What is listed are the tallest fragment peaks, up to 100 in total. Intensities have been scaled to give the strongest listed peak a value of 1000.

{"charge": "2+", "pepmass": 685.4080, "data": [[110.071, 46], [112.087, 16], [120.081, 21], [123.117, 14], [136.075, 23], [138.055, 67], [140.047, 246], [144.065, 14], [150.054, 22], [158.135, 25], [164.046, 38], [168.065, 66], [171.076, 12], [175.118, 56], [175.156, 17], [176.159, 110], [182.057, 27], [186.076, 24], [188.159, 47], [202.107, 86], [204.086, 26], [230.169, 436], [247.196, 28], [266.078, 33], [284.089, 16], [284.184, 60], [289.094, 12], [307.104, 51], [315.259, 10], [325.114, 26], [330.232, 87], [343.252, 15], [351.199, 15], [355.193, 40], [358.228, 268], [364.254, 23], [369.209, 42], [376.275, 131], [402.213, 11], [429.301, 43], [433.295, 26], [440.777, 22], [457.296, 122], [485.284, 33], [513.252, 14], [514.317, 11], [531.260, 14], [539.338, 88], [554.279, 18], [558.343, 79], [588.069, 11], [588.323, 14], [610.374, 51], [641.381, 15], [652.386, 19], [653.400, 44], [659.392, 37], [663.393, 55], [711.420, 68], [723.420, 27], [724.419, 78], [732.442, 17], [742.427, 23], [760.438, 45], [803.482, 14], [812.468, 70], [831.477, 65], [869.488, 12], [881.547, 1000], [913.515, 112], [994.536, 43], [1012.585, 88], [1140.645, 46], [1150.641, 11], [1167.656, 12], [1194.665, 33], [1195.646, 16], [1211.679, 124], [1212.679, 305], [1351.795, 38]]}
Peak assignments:
376.275	y1 +K[TMT6plex]
539.338	y2 +Y
610.374	y3 +A
711.420	y4 +T
812.468	y5 +T
913.515	y6 +T
1012.585	y7 +V
358.228	b1 +[TMT6plex]-Q
457.296	b2 +V
558.343	b3 +T
659.392	b4 +T
760.438	b5 +T
831.477	b6 +A
994.536	b7 +Y
641.381	b4-H2O
742.427	b5-H2O
330.232	a1
429.301	a2
732.442	a5
803.482	a6
136.075	imm(Y)
230.169	cleaved tag
Rank 1: [TMT6plex]-QVTTTAYK[TMT6plex]
Posterior probability: 99%
Precursor error: -0.3 ppm; Explained intensity: 37%; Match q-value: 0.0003; From protein: Sushi/von Willebrand factor type A/EGF/pentraxin domain-containing 1 (NEMVEDRAFT_v1g199450, A7RMV0); Neutral mass: 1368.801 Da; Order not fixed by the main ion series: none

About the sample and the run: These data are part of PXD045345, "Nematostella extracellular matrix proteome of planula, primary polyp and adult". The origin of the sample is Nematostella vectensis. Cleavage enzyme: trypsin. Mass spectrometer: Q Exactive.